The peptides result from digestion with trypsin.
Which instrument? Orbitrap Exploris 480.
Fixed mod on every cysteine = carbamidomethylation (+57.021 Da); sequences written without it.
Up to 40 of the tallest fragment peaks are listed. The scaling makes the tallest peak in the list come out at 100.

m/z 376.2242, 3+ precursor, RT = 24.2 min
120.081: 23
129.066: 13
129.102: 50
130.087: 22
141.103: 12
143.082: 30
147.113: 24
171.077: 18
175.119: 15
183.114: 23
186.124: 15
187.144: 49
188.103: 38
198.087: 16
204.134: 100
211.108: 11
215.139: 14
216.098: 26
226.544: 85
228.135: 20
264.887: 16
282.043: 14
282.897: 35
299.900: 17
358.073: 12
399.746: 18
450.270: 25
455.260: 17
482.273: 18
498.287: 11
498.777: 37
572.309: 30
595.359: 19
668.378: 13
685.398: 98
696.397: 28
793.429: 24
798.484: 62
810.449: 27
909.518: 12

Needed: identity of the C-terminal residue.
That is lysine (K).

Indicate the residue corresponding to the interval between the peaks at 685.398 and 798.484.
The spacing of 113.086 matches leucine or isoleucine (L/I), whose residue mass is 113.084.

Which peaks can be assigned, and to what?
147.113	y1
204.134	y2
685.398	y6
798.484	y7
399.746	y7^2
450.270	y8^2
228.135	b2
129.102	y1-H2O
130.087	y1-NH3
186.124	y2-H2O
668.378	y6-NH3
498.287	y9-H2O^2
498.777	y9-NH3^2
211.108	b2-NH3
187.144	int TL-CO
188.103	int NT-CO
198.087	int NT-H2O
215.139	int TL
216.098	int NT
482.273	int IRPD

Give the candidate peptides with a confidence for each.
INTLIRPDGK
Confidence in the match: firm
Alternative assignments: none